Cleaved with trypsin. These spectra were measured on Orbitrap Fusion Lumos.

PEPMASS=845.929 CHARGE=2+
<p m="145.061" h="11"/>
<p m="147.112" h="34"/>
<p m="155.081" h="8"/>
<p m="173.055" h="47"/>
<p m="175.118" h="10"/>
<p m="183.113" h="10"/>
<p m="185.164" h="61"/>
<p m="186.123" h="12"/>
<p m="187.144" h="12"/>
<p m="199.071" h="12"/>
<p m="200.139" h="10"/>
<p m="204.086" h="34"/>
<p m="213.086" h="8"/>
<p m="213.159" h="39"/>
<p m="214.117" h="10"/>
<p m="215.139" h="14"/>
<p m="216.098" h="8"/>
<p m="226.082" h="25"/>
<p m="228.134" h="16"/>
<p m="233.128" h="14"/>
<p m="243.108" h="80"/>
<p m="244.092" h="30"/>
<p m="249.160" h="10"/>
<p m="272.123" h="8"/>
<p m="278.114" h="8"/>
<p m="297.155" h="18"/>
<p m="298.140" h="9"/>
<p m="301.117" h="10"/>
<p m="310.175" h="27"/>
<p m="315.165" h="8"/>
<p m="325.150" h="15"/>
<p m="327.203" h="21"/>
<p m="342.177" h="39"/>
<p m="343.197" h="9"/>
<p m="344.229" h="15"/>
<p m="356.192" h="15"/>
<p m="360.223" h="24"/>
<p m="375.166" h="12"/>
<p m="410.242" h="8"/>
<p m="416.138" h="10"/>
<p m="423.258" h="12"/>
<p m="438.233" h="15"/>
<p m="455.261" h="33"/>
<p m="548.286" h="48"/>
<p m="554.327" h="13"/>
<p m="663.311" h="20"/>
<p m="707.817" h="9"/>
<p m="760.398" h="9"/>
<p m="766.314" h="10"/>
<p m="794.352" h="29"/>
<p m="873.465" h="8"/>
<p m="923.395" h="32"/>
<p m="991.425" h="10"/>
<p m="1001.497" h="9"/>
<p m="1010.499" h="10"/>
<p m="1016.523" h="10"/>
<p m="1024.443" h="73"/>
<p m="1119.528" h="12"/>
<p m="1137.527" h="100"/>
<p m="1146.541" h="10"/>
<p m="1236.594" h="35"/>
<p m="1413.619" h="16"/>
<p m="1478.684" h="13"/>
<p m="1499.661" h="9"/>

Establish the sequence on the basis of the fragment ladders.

A neutral mass of 1689.843 Da follows from the precursor at m/z 845.929 with charge 2+.

Take water plus a proton (19.018) as the start and read the y series from the C-terminus:
y1 147.112: +128.094 = K
y3 360.223: +213.111 = a gap that may be G + R, or N + V (this step gives no order)
y5 548.286: +188.063 = a gap that may be G + M, or S + T (this step gives no order)
y6 663.311: +115.025 = D
y7 794.352: +131.041 = M
y8 923.395: +129.043 = E
y9 1024.443: +101.048 = T
y10 1137.527: +113.084 = L/I
y11 1236.594: +99.067 = V
y13 1478.684: +242.090 = a gap that may be N + Q (this step gives no order)
Interval from the last y ion to the full peptide (MH+): 212.17 = a gap that may be L/I + V (this step gives no order)

b series from the N-terminal end, starting value H+ (1.007):
b2 213.159: +212.152 = a gap that may be L/I + V (this step gives no order)
b3 327.203: +114.044 = N
b4 455.261: +128.058 = Q
b5 554.327: +99.066 = V

Result: <gap 212.152>NQVLTEMD<gap 188.063><gap 213.111>K, incomplete where a mass is shown. I and L are not distinguished.

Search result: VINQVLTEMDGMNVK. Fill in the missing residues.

212.152 = VI (calculated 212.152)
188.063 = GM (calculated 188.062)
213.111 = NV (calculated 213.111)
Calculated mass 1689.843 Da; observed 1689.843 Da.

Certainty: near certain
Fragment annotation:
internal-DG-CO 145.061
y1 147.112
internal-DG 173.055
a2 185.164
internal-NV-CO 186.123
internal-LT-CO 187.144
internal-IN-CO 200.139
b2 213.159
internal-NV 214.117
internal-LT 215.139
internal-IN 228.134
internal-NQ 243.108
b3-NH3 310.175
b3 327.203
internal-NQV 342.177
y3-NH3 343.197
internal-INQ 356.192
y3 360.223
b4-NH3 438.233
b4 455.261
y5 548.286
b5 554.327
y6 663.311
y7 794.352
y8 923.395
y9 1024.443
y10 1137.527
y11 1236.594
y13 1478.684